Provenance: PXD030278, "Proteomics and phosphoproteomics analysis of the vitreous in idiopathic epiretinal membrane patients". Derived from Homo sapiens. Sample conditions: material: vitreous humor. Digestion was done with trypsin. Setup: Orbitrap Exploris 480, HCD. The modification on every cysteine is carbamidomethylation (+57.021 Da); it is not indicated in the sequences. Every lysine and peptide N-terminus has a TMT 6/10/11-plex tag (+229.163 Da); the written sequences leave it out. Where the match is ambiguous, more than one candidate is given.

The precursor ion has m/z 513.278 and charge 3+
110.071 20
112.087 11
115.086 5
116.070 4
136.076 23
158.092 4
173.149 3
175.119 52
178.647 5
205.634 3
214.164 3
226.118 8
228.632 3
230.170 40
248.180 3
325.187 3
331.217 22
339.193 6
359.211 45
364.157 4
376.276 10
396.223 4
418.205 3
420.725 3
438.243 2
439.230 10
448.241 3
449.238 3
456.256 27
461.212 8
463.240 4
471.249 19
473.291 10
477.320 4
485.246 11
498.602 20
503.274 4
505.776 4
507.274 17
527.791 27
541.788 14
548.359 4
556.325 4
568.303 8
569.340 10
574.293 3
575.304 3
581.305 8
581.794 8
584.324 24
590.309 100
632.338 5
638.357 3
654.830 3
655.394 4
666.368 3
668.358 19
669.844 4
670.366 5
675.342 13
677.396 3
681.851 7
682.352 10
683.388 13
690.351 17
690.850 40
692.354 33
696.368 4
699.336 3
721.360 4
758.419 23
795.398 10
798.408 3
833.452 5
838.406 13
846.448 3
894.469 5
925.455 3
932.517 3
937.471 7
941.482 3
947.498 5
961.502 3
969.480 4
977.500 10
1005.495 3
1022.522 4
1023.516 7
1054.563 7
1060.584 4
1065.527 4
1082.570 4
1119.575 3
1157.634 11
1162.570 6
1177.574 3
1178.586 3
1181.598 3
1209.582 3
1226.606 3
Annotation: no ion series assigned
Leading candidate: no peptide assigned
Neutral mass: 1536.812 Da